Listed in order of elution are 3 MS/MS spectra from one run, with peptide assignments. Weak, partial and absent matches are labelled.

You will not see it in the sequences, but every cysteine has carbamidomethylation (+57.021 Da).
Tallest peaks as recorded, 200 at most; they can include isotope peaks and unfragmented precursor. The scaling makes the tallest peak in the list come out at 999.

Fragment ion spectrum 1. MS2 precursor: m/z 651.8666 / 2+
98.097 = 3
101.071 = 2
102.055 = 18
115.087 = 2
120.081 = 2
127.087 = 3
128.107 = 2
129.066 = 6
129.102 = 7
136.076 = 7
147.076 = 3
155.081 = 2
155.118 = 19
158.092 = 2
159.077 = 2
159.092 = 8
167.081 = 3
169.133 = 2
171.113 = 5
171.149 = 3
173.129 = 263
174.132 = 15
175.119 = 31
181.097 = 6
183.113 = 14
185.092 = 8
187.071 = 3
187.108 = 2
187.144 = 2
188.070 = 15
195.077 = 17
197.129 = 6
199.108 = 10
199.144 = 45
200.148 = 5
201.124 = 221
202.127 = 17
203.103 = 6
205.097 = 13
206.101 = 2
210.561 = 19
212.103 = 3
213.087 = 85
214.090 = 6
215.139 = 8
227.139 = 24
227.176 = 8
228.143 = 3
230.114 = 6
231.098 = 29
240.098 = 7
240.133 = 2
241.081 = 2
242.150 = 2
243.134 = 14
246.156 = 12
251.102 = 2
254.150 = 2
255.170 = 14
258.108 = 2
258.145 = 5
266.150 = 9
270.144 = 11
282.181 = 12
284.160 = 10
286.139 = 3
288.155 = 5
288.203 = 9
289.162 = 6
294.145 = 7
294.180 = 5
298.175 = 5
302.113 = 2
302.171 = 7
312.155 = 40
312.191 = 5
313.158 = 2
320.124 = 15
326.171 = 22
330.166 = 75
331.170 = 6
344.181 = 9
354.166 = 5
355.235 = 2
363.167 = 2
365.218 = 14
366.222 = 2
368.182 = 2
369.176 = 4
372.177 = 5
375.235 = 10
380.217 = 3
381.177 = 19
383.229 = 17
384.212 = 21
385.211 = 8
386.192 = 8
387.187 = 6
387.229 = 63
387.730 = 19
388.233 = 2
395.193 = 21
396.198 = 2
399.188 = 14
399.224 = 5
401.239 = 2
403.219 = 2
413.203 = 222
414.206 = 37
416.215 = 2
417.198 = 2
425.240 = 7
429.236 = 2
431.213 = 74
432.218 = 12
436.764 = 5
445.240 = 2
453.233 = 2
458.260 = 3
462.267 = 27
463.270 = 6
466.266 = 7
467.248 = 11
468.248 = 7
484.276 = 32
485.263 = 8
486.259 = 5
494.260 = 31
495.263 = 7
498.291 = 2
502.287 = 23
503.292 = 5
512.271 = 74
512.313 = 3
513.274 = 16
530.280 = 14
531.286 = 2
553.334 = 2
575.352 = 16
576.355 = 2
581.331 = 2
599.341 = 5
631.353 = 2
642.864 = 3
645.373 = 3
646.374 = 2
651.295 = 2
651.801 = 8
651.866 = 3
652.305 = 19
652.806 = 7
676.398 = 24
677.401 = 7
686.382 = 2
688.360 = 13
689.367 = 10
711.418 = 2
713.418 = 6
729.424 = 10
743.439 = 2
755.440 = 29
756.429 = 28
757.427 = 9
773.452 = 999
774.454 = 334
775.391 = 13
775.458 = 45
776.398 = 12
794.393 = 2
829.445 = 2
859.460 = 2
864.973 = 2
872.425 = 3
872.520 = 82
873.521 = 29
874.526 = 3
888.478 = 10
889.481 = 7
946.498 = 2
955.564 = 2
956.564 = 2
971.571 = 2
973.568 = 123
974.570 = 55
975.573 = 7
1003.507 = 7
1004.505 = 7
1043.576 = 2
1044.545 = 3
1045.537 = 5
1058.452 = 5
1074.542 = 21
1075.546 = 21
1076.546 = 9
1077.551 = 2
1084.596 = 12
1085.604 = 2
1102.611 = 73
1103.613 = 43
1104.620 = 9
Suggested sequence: SLETVPTISSLR - secure, 99%
Formula: C56H99N15O20
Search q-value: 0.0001
Assignments: 102.055 imm. E; 158.092 y1-NH3; 169.133 internal VP-CO; 171.113 internal PT-CO; 173.129 a2; 174.132 a2 M+1; 175.119 y1; 181.097 internal PT-H2O; 183.113 b2-H2O; 187.144 internal TI-CO; 197.129 internal VP; 199.108 internal PT; 201.124 b2; 202.127 b2 M+1; 203.103 internal ET-CO; 213.087 internal ET-H2O; 214.090 internal ET-H2O M+1; 215.139 internal TI; 231.098 internal ET; 243.134 internal LE; 270.144 internal ISS-H2O; 288.155 internal ISS; 288.203 y2; 294.180 internal PTI-H2O; 298.175 internal TVP; 302.171 a3; 312.155 b3-H2O; 312.191 internal PTI; 313.158 b3-H2O M+1; 326.171 internal LET-H2O; 330.166 b3; 331.170 b3 M+1; 344.181 internal LET; 375.235 y3; 387.229 y7²⁺; 387.730 y7²⁺ M+1; 388.233 y7²⁺ M+2; 399.224 internal TVPT; 401.239 internal ISSL; 403.219 a4; 413.203 b4-H2O; 414.206 b4-H2O M+1; 431.213 b4; 432.218 b4 M+1; 436.764 y8²⁺; 445.240 y4-NH3; 462.267 y4; 463.270 y4 M+1; 486.259 internal PTISS; 502.287 a5; 503.292 a5 M+1; 512.271 b5-H2O; 513.274 b5-H2O M+1; 530.280 b5; 531.286 b5 M+1; 575.352 y5; 576.355 y5 M+1; 599.341 y11-H2O²⁺; 642.864 p-H2O²⁺; 651.866 p²⁺; 676.398 y6; 677.401 y6 M+1; 755.440 y7-H2O; 756.429 y7-NH3; 757.427 y7-NH3 M+1; 773.452 y7; 774.454 y7 M+1; 775.458 y7 M+2; 872.520 y8; 873.521 y8 M+1; 874.526 y8 M+2; 955.564 y9-H2O; 956.564 y9-H2O M+1; 973.568 y9; 974.570 y9 M+1; 975.573 y9 M+2; 1084.596 y10-H2O; 1085.604 y10-H2O M+1; 1102.611 y10; 1103.613 y10 M+1; 1104.620 y10 M+2

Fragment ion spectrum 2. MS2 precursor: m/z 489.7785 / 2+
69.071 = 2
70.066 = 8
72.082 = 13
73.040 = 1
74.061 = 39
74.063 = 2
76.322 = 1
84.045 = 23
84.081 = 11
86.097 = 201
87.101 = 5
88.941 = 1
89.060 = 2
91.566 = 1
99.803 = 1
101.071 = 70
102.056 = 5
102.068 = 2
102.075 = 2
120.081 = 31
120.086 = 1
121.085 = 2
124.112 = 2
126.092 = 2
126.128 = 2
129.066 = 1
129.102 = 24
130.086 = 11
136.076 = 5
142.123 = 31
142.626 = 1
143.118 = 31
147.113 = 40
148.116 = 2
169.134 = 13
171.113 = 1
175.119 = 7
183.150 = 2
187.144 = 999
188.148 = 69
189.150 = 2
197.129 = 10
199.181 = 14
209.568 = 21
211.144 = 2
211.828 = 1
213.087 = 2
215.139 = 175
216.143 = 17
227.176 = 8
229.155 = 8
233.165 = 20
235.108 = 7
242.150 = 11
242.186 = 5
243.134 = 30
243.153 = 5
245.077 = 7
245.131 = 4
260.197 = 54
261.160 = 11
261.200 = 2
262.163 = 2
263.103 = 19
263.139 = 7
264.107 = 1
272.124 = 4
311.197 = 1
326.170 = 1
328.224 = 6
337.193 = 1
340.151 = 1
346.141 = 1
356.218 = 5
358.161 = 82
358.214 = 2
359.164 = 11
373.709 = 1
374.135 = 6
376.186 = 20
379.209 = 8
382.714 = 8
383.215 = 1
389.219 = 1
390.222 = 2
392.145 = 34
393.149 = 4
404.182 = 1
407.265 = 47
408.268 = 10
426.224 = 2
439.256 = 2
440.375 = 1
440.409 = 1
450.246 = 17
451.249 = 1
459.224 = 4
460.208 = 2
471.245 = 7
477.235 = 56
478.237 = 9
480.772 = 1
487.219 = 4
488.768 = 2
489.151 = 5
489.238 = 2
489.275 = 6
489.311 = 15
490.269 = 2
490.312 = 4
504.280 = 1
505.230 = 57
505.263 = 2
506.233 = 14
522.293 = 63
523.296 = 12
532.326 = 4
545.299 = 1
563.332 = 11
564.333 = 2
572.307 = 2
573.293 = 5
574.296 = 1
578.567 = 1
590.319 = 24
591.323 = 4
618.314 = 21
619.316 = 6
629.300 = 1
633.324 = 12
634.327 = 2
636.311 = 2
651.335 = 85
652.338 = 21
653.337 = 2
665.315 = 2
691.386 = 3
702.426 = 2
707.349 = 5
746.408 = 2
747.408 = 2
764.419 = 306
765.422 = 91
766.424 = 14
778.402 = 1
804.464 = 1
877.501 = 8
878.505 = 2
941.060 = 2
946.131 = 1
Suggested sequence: TILEDFLK - secure, 99%
Formula: C46H75N9O14
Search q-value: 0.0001
Assignments: 74.061 a1; 84.045 imm. E-H2O; 84.081 imm. K-NH3; 86.097 imm. L/I; 87.101 imm. L/I M+1; 102.056 imm. E; 120.081 imm. F; 121.085 imm. F M+1; 129.102 y1-H2O; 130.086 y1-NH3; 147.113 y1; 148.116 y1 M+1; 187.144 a2; 188.148 a2 M+1; 189.150 a2 M+2; 197.129 b2-H2O; 199.181 internal IL-CO; 215.139 b2; 216.143 b2 M+1; 227.176 internal IL; 233.165 internal FL-CO; 235.108 internal DF-CO; 242.186 y2-H2O; 243.134 internal LE; 245.077 internal ED; 260.197 y2; 261.160 internal FL; 261.200 y2 M+1; 262.163 internal FL M+1; 263.103 internal DF; 264.107 internal DF M+1; 326.170 y5²⁺; 328.224 b3; 340.151 internal LED-H2O; 356.218 internal ILE; 358.161 internal LED; 359.164 internal LED M+1; 373.709 y6-H2O²⁺; 374.135 internal EDF-H2O; 376.186 internal DFL; 382.714 y6²⁺; 383.215 y6²⁺ M+1; 392.145 internal EDF; 393.149 internal EDF M+1; 407.265 y3; 408.268 y3 M+1; 439.256 y7²⁺; 471.245 internal ILED; 480.772 p-H2O²⁺; 504.280 y4-H2O; 505.230 internal LEDF; 505.263 y4-NH3; 506.233 internal LEDF M+1; 522.293 y4; 523.296 y4 M+1; 633.324 y5-H2O; 634.327 y5-H2O M+1; 651.335 y5; 652.338 y5 M+1; 653.337 y5 M+2; 746.408 y6-H2O; 747.408 y6-H2O M+1; 764.419 y6; 765.422 y6 M+1; 766.424 y6 M+2; 877.501 y7; 878.505 y7 M+1

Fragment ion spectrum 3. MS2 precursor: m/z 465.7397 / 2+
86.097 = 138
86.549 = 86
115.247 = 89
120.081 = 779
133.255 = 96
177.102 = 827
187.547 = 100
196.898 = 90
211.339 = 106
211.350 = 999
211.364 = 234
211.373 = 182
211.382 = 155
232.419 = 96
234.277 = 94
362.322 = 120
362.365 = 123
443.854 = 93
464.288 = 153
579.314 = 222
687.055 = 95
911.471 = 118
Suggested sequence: GFFDLFGK - uncertain, 60%
Assignments: 86.097 imm. L/I; 120.081 imm. F; 177.102 a2; 579.314 y5

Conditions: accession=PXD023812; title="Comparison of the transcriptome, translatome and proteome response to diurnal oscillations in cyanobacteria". Source organism: Synechocystis sp. PCC 6803 substr. GT-I. Sample details: strain: PCC 6803 substrain GT-I; material: cells; medium: BG-11; setting: turbidostat photobioreactor, artificial day-night light regime, 7% CO2. The sample was digested using trypsin. Measured on Q Exactive HF (HCD).